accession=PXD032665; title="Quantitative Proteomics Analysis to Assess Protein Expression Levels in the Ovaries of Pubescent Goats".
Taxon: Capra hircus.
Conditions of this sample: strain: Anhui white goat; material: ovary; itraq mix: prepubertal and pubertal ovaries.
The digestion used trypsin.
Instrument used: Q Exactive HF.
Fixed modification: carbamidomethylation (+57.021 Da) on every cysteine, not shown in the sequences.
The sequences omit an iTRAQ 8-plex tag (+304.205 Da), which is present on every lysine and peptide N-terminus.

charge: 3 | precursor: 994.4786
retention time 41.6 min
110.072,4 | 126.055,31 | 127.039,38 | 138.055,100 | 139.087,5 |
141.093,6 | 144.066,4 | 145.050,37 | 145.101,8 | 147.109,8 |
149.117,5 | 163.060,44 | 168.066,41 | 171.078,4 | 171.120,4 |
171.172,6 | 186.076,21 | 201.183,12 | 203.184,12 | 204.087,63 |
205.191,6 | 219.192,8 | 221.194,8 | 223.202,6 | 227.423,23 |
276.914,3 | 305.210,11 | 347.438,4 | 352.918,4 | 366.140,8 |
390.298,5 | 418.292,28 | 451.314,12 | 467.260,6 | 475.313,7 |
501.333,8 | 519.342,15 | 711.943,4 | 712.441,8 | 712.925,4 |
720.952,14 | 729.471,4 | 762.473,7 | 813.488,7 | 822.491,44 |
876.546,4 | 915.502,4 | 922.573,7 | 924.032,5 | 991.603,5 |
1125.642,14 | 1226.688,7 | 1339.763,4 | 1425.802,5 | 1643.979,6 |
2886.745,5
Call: LTPLFN[Glycan:HexNAc2Hex7]K
Probability correct: 0.90
Mods: an N-glycan of composition HexNAc2Hex7 on N6
Formula: C112[13C]14H209N17[15N]2O61
Mass error: -3.6 ppm
Intensity explained: 53%
Bond coverage: 5 of 6
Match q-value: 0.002
Source protein: Cation-dependent mannose-6-phosphate receptor (M6PR, A0A8C2NCL2)
Species: Capra hircus
Precursor neutral mass: 2980.414 Da
Fragment ions: 138.055 -> ox HexNAc fragment | 204.087 -> ox HexNAc | 822.491 -> Y1(2+) | 168.066 -> ox HexNAc-2H2O | 418.292 -> b1 | 186.076 -> ox HexNAc-H2O | 519.342 -> b2 | 720.952 -> Y0(2+) | 451.314 -> y1 | 305.210 -> cleaved tag | 712.441 -> y3 | 501.333 -> b2-H2O | 366.140 -> ox HexHexNAc | 922.573 -> y5 | 1643.979 -> Y1 | 924.032 -> Y2(2+) | 390.298 -> a1 | 729.471 -> b4 | 876.546 -> b5 | 144.066 -> ox HexNAc fragment